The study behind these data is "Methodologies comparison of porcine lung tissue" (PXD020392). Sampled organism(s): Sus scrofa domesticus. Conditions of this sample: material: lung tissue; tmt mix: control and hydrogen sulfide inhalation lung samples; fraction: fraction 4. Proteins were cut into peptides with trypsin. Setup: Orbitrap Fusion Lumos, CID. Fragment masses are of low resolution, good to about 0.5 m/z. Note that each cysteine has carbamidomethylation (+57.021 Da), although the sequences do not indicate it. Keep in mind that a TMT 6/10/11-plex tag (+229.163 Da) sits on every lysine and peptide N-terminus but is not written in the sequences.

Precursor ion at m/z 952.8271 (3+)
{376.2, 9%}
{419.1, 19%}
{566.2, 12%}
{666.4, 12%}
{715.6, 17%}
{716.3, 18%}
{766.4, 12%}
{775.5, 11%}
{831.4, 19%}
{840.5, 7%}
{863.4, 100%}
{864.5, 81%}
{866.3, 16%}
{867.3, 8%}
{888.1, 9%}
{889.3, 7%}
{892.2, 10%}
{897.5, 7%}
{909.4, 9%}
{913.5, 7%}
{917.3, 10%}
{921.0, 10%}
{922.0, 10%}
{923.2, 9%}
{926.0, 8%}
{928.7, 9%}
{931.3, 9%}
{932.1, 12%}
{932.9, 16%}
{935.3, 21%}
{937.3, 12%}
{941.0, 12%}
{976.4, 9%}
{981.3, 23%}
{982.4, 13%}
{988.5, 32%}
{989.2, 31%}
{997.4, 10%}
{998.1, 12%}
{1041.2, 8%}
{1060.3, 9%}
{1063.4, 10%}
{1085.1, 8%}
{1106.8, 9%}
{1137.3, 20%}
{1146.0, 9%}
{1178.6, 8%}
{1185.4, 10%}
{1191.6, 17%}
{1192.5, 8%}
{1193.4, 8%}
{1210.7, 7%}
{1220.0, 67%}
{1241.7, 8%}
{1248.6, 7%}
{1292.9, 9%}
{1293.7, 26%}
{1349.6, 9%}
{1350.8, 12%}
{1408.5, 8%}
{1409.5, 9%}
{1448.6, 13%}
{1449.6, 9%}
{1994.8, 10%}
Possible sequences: {"ITCVYDPLGTVTEDSLPSLFFPR": "high"}
Elemental formula: C128[13C]4H203N28[15N]O39S; Mass error: -0.8 ppm; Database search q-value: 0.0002; Observed mass: 2855.459 Da
Explained peaks: 419.1 is y3; 566.2 is y4; 766.4 is y6; 775.5 is b12²⁺; 863.4 is y7; 866.3 is b5; 867.3 is b5 iso1; 897.5 is b14²⁺; 932.1 is b15-H2O²⁺; 941.0 is b15²⁺; 976.4 is y8; 981.3 is b6; 982.4 is b6 iso1; 988.5 is b16-H2O²⁺; 997.4 is b16²⁺; 1063.4 is y9; 1146.0 is b19²⁺; 1178.6 is y10; 1191.6 is b8; 1192.5 is b8 iso1; 1210.7 is b20-H2O²⁺; 1220.0 is b20²⁺; 1248.6 is b9; 1349.6 is b10; 1408.5 is y12; 1448.6 is b11; 1449.6 is b11 iso1